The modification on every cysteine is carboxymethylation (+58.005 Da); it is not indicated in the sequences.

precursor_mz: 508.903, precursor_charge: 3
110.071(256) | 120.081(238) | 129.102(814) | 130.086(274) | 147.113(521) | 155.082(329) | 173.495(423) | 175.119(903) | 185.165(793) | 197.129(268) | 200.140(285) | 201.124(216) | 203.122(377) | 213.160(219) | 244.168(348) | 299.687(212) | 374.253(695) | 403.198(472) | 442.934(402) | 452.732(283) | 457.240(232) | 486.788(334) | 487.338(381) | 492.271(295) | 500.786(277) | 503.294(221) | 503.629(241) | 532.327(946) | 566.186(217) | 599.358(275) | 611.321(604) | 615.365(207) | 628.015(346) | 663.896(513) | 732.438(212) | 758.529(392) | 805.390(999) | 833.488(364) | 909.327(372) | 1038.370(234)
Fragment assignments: none made
First choice: unknown
Measured neutral mass: 1523.687 Da

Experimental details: Source species: Homo sapiens. Experimental condition: material: immortalized podocytes, streptavidin pulldown; treatment: BioID bait Rac1; genotype: nucleotide-free mutant. The digesting enzyme was trypsin. Acquisition was done on Orbitrap Fusion.